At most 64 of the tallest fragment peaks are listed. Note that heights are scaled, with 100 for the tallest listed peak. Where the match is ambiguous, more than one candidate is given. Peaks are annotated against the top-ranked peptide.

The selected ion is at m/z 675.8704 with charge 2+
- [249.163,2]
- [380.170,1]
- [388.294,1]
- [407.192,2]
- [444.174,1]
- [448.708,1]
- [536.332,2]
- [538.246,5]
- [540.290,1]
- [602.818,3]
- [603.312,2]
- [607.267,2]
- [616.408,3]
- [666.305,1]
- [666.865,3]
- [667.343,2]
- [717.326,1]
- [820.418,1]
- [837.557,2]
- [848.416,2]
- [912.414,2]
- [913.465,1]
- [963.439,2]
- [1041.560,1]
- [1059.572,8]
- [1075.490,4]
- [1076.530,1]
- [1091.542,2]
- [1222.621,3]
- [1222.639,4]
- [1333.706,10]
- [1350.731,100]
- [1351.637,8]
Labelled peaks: 388.294: y3 +KLK | 616.408: y5 +LD | 1059.572: y9 | 1222.639: y10 +Y | 407.192: b3 +KYD | 607.267: b5 +EA | 848.416: b7 +QL | 963.439: b8 +D | 1091.542: b9 +K | 602.818: b10 2+ +L | 1041.560: y9-H2O | 603.312: y10-NH3 2+ | 717.326: b6-H2O | 820.418: a7 | 666.865: prec-H2O 2+ | 1350.731: prec | 444.174: int. DEAQ
Candidate sequences:
1. KYDEAQLDKLK (99%)
Mods: none | Bond coverage: 9 of 10 | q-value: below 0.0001

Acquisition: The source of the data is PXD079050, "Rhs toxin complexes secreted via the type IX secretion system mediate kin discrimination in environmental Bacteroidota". Organism of origin: Chryseobacterium nematophagum. The sample: material: culture supernatant (secreted proteins); time: overnight culture; extract: TCA precipitation. Enzyme: trypsin. Instrument | timsTOF HT.